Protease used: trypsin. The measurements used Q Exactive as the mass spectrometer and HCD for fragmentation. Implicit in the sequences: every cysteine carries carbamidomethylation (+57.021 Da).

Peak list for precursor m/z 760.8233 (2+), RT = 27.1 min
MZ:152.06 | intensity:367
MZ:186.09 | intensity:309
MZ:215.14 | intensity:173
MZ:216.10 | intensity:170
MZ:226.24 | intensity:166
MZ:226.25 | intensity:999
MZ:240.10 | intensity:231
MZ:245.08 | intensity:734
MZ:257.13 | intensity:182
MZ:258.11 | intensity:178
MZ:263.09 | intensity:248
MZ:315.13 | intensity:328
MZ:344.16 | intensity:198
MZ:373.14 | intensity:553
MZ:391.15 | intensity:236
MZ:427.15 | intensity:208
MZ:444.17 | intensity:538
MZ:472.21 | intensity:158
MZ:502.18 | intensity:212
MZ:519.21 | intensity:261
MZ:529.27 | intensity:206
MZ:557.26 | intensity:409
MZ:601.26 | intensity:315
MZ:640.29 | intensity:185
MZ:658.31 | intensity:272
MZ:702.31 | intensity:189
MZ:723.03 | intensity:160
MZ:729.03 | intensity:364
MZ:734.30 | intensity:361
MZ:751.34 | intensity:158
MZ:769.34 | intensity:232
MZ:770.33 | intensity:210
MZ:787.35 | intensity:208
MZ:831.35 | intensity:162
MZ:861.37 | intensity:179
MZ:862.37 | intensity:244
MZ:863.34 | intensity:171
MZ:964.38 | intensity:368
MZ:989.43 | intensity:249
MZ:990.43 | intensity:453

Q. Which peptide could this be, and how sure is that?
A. ANEELTESQQQED, probability 99%

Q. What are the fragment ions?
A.
* 263.09 = y2
* 391.15 = y3
* 519.21 = y4
* 734.30 = y6
* 863.34 = y7
* 964.38 = y8
* 186.09 = b2
* 315.13 = b3
* 444.17 = b4
* 557.26 = b5
* 658.31 = b6
* 787.35 = b7
* 245.08 = y2-H2O
* 373.14 = y3-H2O
* 502.18 = y4-NH3
* 427.15 = b4-NH3
* 640.29 = b6-H2O
* 769.34 = b7-H2O
* 770.33 = b7-NH3
* 529.27 = a5
* 215.14 = int LT
* 216.10 = int SQ
* 240.10 = int QE-H2O
* 257.13 = int QQ
* 258.11 = int QE
* 344.16 = int SQQ
* 472.21 = int SQQQ

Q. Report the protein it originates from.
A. Protein TIC 100 (TIC100, Q8LPR8), residues 2 to 14; it is shared, with other genes numbering 4.